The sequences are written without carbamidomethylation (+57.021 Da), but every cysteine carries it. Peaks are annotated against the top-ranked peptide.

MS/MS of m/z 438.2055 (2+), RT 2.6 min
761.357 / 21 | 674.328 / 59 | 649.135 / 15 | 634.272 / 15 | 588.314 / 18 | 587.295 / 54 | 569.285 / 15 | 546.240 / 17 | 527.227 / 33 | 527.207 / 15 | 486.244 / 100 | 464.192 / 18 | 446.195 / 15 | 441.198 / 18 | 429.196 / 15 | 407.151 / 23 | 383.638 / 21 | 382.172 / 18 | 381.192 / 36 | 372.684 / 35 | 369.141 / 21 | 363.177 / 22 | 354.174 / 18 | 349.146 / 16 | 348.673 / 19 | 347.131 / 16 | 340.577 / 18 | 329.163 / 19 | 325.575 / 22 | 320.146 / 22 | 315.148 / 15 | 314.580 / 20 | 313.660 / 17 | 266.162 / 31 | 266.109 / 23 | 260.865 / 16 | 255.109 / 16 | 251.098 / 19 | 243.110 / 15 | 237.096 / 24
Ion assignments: 486.24 y4; 587.30 y5; 674.33 y6; 761.36 y7; 266.16 y2-H2O; 569.29 y5-H2O; 429.20 parent-H2O++
Proposed peptide: GGSSTMAHK, high
Formula: C34H58N12O13S
Precursor mass error: -0.3 ppm
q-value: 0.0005
Taxon: Caulobacter vibrioides
Measured neutral mass: 874.396 Da
Stretches of unproven order: M6-K9

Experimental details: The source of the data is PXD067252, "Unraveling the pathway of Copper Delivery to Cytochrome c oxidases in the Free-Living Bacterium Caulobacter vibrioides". Organism: Caulobacter vibrioides NA1000. Digestion of the proteins employed trypsin. Measurements were performed with timsTOF Pro as the instrument.